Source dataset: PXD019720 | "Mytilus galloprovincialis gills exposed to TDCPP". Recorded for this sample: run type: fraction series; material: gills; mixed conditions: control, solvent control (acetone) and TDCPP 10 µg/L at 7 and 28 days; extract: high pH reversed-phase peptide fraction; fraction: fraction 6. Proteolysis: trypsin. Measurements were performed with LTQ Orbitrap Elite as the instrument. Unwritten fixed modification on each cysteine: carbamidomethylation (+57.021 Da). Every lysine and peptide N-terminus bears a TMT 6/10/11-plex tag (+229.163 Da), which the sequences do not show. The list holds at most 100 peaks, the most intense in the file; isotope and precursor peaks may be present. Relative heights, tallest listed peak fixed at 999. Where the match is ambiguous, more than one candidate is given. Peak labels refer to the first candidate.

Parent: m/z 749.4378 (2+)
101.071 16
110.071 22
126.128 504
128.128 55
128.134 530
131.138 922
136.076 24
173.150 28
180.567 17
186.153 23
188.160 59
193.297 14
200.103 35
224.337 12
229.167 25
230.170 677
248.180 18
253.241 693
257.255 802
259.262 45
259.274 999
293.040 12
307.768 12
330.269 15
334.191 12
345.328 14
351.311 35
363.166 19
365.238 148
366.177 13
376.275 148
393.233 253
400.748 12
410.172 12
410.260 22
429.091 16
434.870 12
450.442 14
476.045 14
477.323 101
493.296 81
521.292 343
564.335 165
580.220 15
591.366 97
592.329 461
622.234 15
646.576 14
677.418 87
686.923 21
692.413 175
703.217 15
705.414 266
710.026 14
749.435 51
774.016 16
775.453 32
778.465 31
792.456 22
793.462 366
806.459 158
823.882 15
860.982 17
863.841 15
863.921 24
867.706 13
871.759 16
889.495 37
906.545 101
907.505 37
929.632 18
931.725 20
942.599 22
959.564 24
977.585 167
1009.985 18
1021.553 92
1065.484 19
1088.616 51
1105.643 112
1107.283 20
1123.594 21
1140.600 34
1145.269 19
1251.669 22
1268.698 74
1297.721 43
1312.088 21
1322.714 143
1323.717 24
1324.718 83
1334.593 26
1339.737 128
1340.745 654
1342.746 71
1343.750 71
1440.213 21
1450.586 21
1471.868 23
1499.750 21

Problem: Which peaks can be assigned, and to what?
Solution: y1 (376.275), y2 (477.323), y3 (591.366), y4 (692.413), y5 (793.462), y6 (906.545), y7 (977.585), y8 (1105.643), b1 (393.233), b2 (521.292), b3 (592.329), b4 (705.414), b5 (806.459), b6 (907.505), b7 (1021.553), y5-H2O (775.453), y7-H2O (959.564), y8-NH3 (1088.616), b6-H2O (889.495), a1 (365.238), a2 (493.296), a3 (564.335), a4 (677.418), a5 (778.465), parent^2 (749.435), immonium Q (101.071), immonium Y (136.076), tag ion (230.170), reporter (126.128), reporter (128.128), reporter (128.134), reporter (131.138)

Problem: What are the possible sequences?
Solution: YQAITTNTK
P(correct): 0.99

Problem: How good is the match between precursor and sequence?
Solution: Error in ppm: +0.4 (calculated m/z 749.4375).

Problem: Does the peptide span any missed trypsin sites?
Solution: None present.

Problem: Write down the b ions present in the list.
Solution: b1, b2, b3, b4, b5, b6 and b7.

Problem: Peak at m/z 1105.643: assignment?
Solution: m/z 1105.643 is due to y8, that is, the last 8 residues (QAITTNTK), charge 1+.